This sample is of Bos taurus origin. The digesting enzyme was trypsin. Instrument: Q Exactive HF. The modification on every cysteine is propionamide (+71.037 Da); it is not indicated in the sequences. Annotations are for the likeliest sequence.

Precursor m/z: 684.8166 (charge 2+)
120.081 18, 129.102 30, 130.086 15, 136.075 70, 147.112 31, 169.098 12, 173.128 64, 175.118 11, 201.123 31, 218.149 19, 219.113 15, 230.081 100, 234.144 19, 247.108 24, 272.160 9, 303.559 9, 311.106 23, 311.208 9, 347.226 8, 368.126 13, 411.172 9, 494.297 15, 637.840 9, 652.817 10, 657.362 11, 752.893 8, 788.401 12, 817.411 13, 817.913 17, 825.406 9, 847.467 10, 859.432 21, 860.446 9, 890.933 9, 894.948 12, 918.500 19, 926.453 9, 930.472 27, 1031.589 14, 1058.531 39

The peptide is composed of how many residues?
Residues: 12.

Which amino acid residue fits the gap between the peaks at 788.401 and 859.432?
The two peaks differ by 71.031; this matches alanine (A), residue mass 71.037.

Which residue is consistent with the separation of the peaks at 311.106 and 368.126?
Peak-to-peak difference 57.020; matches glycine (G), residue mass 57.021.

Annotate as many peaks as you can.
147.112 → y1 +K
234.144 → y2 +S
347.226 → y3 +I
494.297 → y4 +F
657.362 → y5 +Y
788.401 → y6 +M
859.432 → y7 +A
930.472 → y8 +A
1058.531 → y10 +GA
311.106 → b2 +YM[Oxidation]
368.126 → b3 +G
129.102 → y1-H2O
130.086 → y1-NH3
247.108 → b2-CH4SO
652.817 → precursor-CH4SO(2+)
120.081 → Imm-F
136.075 → Imm-Y

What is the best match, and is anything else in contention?
YM[Oxidation]GAAAMYFISK, secure, 99%

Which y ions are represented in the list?
y1, y2, y3, y4, y5, y6, y7, y8 and y10.